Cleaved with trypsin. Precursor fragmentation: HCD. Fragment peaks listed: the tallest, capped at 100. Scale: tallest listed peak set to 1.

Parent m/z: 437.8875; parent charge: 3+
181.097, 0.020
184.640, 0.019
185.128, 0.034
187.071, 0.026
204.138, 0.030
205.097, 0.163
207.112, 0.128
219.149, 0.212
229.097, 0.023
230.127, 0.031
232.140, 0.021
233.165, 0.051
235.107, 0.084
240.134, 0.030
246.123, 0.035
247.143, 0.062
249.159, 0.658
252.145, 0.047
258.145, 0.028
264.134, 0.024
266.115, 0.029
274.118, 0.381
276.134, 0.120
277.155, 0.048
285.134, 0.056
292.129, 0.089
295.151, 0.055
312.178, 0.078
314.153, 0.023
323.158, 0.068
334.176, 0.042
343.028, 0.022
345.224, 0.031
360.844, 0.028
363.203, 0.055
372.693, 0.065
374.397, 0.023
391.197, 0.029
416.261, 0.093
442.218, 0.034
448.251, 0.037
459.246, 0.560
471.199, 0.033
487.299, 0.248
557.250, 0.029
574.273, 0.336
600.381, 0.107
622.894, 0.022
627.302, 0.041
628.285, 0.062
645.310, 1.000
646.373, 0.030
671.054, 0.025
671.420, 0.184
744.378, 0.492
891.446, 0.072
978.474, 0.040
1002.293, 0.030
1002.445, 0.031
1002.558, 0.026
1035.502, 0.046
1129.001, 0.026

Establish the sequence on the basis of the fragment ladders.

The precursor at m/z 437.8875, charge 3+, has a neutral mass of 1310.641 Da.

y series read C-terminus first; origin at water plus a proton (19.018):
y2 312.178: +293.160 = a gap that may be H + R (this step gives no order)
y3 459.246: +147.068 = F
y4 574.273: +115.027 = D
y5 645.310: +71.037 = A
y6 744.378: +99.068 = V
y7 891.446: +147.068 = F
y8 978.474: +87.028 = S
y9 1035.502: +57.028 = G
Delta (MH+ - last y): 276.15 = a gap that may be L/I + Y (this step gives no order)

b series read N-terminus first; origin at a proton (1.007):
b2 277.155: +276.148 = a gap that may be L/I + Y (this step gives no order)
b3 334.176: +57.021 = G

From these steps alone: [276.148]GSFVADF[293.160].

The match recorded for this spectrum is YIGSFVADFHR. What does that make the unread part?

276.148 Da is YI, whose residues add up to 276.147.
293.160 Da is HR, whose residues add up to 293.160.
Total: 1310.641 Da calculated, 1310.641 Da from the precursor.

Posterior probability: 99%
Annotated peaks:
312.18 y2
459.25 y3
230.13 y3^2+
574.27 y4
645.31 y5
323.16 y5^2+
744.38 y6
372.69 y6^2+
891.45 y7
978.47 y8
1035.50 y9
277.16 b2
334.18 b3
295.15 y2-NH3
442.22 y3-NH3
557.25 y4-NH3
627.30 y5-H2O
628.29 y5-NH3
314.15 y5-H2O^2+
249.16 a2
187.07 int AD
207.11 int SF-CO
219.15 int FV-CO
235.11 int SF
240.13 int IGS-H2O
247.14 int FV
258.15 int IGS
274.12 int GSF-H2O
285.13 int FH
292.13 int GSF
391.20 int GSFV
471.20 int ADFH